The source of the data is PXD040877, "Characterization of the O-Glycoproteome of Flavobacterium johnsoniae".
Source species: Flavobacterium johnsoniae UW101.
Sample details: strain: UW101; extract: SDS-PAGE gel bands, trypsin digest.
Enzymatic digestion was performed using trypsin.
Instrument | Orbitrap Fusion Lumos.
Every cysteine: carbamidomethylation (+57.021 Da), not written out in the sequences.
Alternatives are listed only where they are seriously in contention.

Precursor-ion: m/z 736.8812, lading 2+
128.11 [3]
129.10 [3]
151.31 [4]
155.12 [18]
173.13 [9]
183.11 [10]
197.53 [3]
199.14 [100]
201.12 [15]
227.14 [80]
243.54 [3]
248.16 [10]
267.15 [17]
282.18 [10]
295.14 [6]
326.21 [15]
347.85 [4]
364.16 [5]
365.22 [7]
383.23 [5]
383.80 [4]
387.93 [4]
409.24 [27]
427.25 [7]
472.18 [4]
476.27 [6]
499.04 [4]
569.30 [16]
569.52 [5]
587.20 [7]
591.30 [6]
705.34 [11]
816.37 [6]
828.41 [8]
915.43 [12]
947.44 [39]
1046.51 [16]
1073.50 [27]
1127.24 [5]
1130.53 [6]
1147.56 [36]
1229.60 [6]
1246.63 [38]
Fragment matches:
  248.16 y2 +TK
  476.27 y4 +DL
  591.30 y5 +D
  705.34 y6 +N
  947.44 y8 +NQ
  1046.51 y9 +V
  1147.56 y10 +T
  1246.63 y11 +V
  227.14 b2 +(+26.02)-TV
  326.21 b3 +V
  427.25 b4 +T
  129.10 y1-H2O
  816.37 y7-NH3
  1130.53 y10-NH3
  1229.60 y11-NH3
  409.24 b4-H2O
  199.14 a2
  173.13 int(VT-CO)
  183.11 int(VT-H2O)
  201.12 int(VT)
  472.18 int(NQND)
Sequence: (+26.02)-TVVTVNQNDDLTK, leaning